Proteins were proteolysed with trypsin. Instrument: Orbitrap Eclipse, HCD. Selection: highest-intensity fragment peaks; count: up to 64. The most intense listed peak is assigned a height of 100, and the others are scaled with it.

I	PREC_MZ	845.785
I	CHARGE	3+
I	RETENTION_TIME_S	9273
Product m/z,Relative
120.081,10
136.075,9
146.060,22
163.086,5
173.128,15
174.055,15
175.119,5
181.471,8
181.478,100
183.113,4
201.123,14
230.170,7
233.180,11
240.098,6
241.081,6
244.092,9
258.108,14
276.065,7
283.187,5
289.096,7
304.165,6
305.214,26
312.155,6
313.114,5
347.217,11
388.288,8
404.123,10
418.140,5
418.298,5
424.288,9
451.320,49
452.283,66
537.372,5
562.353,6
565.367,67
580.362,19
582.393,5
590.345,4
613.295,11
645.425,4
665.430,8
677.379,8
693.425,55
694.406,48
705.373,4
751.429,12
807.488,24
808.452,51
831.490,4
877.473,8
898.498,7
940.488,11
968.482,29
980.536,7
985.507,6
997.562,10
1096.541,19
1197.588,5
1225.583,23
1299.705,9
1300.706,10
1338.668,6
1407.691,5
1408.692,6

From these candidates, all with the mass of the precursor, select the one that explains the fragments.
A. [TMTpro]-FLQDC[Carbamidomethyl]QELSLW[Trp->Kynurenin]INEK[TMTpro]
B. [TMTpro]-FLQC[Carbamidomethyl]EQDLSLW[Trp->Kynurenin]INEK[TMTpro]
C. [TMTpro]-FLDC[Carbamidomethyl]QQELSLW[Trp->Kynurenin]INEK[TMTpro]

A: [TMTpro]-FLQDC[Carbamidomethyl]QELSLW[Trp->Kynurenin]INEK[TMTpro]. Number of matched b and y ions: 13 for A, 10 for B and 11 for C.

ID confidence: 90%
Peak annotations: b2 565.37, b1 452.28, b3 693.43, b4 808.45, y1 451.32, y3 694.41, b5 968.48, whole tag 305.21, y4 807.49, b7 1225.58, b6 1096.54, y2 580.36, int LS-CO 173.13, int QE 258.11, int LS 201.12, a5 940.49, imm. F 120.08, y5 997.56, int QDC[Carbamidomethyl] 404.12, a1 424.29, int QD 244.09, y3-NH3 677.38, a3 665.43, int DC[Carbamidomethyl] 276.07, int C[Carbamidomethyl]Q 289.10, y5-NH3 980.54, int LW[Trp->Kynurenin] 304.17, int QE-H2O 240.10, y2-H2O 562.35, b9-H2O 13C 1408.69, b8 1338.67, int C[Carbamidomethyl]QE 418.14, a7 1197.59, a2 537.37, b9-H2O 1407.69, int LS-H2O 183.11